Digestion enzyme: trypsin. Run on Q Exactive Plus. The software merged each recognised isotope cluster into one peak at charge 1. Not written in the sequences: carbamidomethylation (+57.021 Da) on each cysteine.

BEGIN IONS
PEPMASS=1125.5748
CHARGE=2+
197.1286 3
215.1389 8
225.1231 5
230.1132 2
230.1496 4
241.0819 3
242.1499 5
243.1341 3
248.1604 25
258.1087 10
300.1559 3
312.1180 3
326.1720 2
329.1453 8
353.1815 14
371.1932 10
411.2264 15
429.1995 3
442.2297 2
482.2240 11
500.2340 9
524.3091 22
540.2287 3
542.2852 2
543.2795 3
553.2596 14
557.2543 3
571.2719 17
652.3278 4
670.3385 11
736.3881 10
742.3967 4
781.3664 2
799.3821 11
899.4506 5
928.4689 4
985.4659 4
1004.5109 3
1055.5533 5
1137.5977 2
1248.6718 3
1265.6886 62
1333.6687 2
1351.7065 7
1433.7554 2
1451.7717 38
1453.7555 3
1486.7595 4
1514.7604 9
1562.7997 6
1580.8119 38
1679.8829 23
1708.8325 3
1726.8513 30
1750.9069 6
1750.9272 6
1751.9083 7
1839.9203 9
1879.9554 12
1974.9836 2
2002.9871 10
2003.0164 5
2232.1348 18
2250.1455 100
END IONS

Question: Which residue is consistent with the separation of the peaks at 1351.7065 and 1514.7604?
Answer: The gap amounts to 163.0539; the matching residue is tyrosine (Y) at residue mass 163.0633.

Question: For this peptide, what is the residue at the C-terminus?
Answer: K, that is, lysine.

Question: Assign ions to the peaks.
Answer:
- 248.1604: y(2)
- 411.2264: y(3)
- 524.3091: y(4)
- 736.3881: y(6)
- 899.4506: y(7)
- 1055.5533: y(8)
- 1265.6886: y(10)
- 1451.7717: y(11)
- 1580.8119: y(12)
- 1679.8829: y(13)
- 1750.9069: y(14)
- 1879.9554: y(15)
- 1004.5109: y(16)++
- 243.1341: b(2)
- 371.1932: b(3)
- 500.2340: b(4)
- 571.2719: b(5)
- 670.3385: b(6)
- 799.3821: b(7)
- 985.4659: b(8)
- 1351.7065: b(11)
- 1514.7604: b(12)
- 1726.8513: b(14)
- 1839.9203: b(15)
- 2002.9871: b(16)
- 230.1496: y(2)-H2O
- 1248.6718: y(10)-NH3
- 1433.7554: y(11)-H2O
- 1562.7997: y(12)-H2O
- 225.1231: b(2)-H2O
- 353.1815: b(3)-H2O
- 482.2240: b(4)-H2O
- 553.2596: b(5)-H2O
- 652.3278: b(6)-H2O
- 781.3664: b(7)-H2O
- 1708.8325: b(14)-H2O
- 215.1389: a(2)
- 543.2795: a(5)
- 1486.7595: a(12)
- 1974.9836: a(16)
- 2250.1455: p
- 230.1132: QE-CO internal
- 242.1499: LQ internal
- 258.1087: QE internal
- 300.1559: EAV internal
- 326.1720: PDL internal
- 329.1453: QEA internal
- 429.1995: EAVE internal
- 442.2297: LQEA internal
- 1751.9083: y(14) isotope

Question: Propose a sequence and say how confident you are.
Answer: ELQEAVEWPLRYPDLYTK
Match confidence: very strong
Other contenders: none in contention

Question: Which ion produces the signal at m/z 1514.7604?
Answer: Ion b(12) is the peak at m/z 1514.7604: the first 12 residues (ELQEAVEWPLRY), charge 1+.

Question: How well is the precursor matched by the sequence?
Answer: Theoretical m/z = 1125.5757, thus error = -0.8 ppm.

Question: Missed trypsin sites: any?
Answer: 1 skipped, after R11.

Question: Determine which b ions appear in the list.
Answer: b2, b3, b4, b5, b6, b7, b8, b11, b12, b14, b15 and b16.